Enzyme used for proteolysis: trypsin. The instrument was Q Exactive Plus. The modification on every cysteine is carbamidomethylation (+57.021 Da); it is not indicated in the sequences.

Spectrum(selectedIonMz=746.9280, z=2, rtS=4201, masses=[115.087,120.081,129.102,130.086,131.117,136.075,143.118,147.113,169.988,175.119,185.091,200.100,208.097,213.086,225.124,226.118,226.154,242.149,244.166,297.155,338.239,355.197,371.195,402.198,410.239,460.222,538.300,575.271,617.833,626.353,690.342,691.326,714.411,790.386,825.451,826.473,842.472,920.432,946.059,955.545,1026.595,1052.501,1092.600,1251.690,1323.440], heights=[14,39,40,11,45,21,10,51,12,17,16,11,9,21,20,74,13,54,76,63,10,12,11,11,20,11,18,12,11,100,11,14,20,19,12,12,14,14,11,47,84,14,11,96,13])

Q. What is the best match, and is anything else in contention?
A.
#1 IQPQALQIQTQPK (0.99)

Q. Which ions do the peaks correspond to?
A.
129.102 y1-18
130.086 y1-17
147.113 y1
200.100 int. QA
225.124 b2-17
226.118 int. QP
226.154 y2-18
242.149 b2
244.166 y2
297.155 int. PQA
355.197 y3-17
410.239 int. PQAL
538.300 b5
617.833 y11-17^2
626.353 y11^2
714.411 y6
825.451 y7-17
842.472 y7
955.545 y8
1026.595 y9
1251.690 y11